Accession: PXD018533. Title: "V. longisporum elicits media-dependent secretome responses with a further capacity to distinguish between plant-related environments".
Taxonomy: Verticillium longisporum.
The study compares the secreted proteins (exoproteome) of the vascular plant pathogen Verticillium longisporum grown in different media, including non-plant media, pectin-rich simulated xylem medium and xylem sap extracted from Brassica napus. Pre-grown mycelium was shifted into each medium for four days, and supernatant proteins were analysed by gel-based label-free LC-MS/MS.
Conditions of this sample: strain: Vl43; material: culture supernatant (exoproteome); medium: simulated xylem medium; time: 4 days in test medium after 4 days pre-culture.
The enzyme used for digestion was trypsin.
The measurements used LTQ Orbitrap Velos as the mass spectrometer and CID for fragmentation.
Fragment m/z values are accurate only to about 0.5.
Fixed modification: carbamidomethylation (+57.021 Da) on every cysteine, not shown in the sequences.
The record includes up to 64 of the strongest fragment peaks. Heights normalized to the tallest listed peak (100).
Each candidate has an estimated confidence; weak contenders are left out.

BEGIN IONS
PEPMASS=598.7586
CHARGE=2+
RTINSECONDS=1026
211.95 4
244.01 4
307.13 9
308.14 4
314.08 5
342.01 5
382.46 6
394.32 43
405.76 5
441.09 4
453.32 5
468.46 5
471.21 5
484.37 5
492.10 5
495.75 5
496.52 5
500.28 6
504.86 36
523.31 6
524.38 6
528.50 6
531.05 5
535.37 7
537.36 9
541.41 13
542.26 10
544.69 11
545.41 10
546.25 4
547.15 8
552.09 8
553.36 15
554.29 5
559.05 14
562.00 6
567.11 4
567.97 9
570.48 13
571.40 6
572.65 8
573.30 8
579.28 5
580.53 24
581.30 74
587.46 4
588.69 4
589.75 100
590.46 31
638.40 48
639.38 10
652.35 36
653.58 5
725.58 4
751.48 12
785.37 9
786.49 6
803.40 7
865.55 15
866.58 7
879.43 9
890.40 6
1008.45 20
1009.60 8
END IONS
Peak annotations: 307.13: y2, 394.32: y3, 504.86: y8++, 523.31: y4, 541.41: b5-H2O, 589.75: precursor-H2O++, 638.40: y5, 639.38: y5 isotope, 751.48: y6, 785.37: b7-H2O, 803.40: b7, 865.55: y7, 866.58: y7 isotope, 890.40: b8, 1008.45: y8, 1009.60: y8 isotope
Top candidate: STE[Methyl]NIDESCK
Confidence: very likely
PTMs: methylation on E3 | Chemical formula: C46H77N13O22S | Error: -0.0 ppm | Taxon: Verticillium longisporum | Precursor neutral mass: 1195.503 Da